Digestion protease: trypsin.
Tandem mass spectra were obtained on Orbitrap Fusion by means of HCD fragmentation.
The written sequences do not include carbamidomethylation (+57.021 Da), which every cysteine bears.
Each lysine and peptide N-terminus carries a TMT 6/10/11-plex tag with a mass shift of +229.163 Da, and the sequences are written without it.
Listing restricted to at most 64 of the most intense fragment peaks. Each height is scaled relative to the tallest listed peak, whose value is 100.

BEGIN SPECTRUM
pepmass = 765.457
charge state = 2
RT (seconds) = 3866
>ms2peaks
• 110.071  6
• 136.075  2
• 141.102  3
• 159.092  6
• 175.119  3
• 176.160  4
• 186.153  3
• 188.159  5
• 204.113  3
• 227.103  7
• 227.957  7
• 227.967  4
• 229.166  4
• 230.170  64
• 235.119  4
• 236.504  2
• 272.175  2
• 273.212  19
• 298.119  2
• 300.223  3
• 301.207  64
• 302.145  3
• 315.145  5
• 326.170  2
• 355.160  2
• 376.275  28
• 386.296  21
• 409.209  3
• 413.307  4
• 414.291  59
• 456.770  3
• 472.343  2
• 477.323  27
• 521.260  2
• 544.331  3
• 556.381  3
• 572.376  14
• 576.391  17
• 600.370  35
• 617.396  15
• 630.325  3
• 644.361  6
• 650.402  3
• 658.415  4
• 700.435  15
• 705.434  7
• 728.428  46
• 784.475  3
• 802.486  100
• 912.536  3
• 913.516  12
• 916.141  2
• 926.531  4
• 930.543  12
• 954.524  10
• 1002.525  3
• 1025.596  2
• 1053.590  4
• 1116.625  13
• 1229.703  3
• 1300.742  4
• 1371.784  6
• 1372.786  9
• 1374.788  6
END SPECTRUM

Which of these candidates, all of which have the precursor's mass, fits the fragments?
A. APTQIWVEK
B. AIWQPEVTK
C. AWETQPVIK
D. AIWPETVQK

Candidate B, AIWQPEVTK. Count of matched b and y ions: 5 for A, 14 for B, 3 for C and 7 for D.

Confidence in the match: high
Fragment assignments:
802.486  y(5)
301.207  b(1)
230.170  cleaved tag
414.291  b(2)
728.428  b(4)
600.370  b(3)
376.275  y(1)
477.323  y(2)
386.296  a(2)
273.212  a(1)
576.391  y(3)
700.435  a(4)
572.376  a(3)
1116.625  y(7)
913.516  y(6)-17
930.543  y(6)
954.524  b(6)
227.103  internal PE
705.434  y(4)
159.092  imm(W)
315.145  internal WQ
1053.590  b(7)
926.531  a(6)
784.475  y(5)-18
1229.703  y(8)
456.770  y(6)-18^2+
912.536  y(6)-18
1025.596  a(7)
326.170  internal PEV
355.160  internal QPE